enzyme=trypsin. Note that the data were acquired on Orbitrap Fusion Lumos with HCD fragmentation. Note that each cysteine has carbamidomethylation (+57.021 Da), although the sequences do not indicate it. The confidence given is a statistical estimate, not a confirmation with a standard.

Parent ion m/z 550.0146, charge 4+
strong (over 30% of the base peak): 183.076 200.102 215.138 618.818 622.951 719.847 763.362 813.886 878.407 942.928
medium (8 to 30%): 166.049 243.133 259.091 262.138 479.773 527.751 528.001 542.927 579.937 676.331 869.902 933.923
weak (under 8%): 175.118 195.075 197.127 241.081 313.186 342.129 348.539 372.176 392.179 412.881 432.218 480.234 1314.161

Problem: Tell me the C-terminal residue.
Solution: Arginine (R)

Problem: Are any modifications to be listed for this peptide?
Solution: Nope.

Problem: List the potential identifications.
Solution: AQIEETSSDYDREKLQER [0.99]

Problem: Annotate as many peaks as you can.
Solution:
* 175.12 = y1
* 432.22 = y3
* 479.77 = y7++
* 618.82 = y9++
* 412.88 = y9+++
* 676.33 = y10++
* 719.85 = y11++
* 480.23 = y11+++
* 763.36 = y12++
* 813.89 = y13++
* 542.93 = y13+++
* 878.41 = y14++
* 942.93 = y15++
* 200.10 = b2
* 313.19 = b3
* 869.90 = y14-NH3++
* 933.92 = y15-H2O++
* 183.08 = b2-NH3
* 215.14 = internal IE-CO
* 241.08 = internal EE-H2O
* 243.13 = internal IE
* 259.09 = internal EE
* 372.18 = internal IEE